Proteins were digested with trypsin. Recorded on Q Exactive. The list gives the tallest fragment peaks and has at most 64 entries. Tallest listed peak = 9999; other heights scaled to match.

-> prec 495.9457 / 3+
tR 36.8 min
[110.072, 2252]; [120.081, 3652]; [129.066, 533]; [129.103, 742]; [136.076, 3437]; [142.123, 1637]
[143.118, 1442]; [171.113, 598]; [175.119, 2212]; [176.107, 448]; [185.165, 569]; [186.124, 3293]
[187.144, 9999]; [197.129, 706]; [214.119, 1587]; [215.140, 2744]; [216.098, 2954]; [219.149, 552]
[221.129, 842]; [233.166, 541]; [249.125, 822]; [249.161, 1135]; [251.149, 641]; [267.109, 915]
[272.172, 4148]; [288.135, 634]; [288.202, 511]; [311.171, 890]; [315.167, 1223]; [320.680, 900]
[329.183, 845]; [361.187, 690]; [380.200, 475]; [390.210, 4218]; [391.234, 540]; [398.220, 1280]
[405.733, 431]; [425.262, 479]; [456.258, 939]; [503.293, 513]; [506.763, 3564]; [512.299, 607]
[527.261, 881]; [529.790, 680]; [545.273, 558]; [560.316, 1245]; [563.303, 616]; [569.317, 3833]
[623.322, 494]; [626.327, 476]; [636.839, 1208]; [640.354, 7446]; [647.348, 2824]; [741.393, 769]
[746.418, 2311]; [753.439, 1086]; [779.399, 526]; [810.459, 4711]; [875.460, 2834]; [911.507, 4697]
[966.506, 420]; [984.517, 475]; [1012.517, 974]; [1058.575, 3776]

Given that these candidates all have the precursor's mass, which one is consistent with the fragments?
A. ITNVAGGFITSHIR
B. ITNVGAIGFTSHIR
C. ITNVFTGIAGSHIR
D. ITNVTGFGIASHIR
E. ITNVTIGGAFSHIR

Candidate C: ITNVFTGIAGSHIR.

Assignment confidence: firm
Fragment ions:
  110.072 immonium H
  120.081 immonium F
  129.066 AG internal
  143.118 GI-CO internal
  171.113 GI internal
  175.119 y1
  186.124 NV-CO internal
  187.144 a2
  197.129 b2-H2O
  214.119 NV internal
  215.140 b2
  216.098 TN internal
  221.129 FT-CO internal
  249.125 FT internal
  251.149 HI internal
  288.202 y2
  311.171 b3-H2O
  315.167 TNV internal
  320.680 y6²⁺
  329.183 b3
  361.187 NVF internal
  405.733 y8²⁺
  425.262 y3
  456.258 y9²⁺
  512.299 y4
  529.790 y10²⁺
  569.317 y5
  623.322 y6-NH3
  640.354 y6
  647.348 b13-H2O²⁺
  753.439 y7
  810.459 y8
  911.507 y9
  1058.575 y10
Probably co-isolated: TLFLHEVSGIGASR [z=3] - y4 390.210, y5 503.293, y6 560.316, b6 741.393, y8 746.418, y9 875.460, b9 984.517, y10 1012.517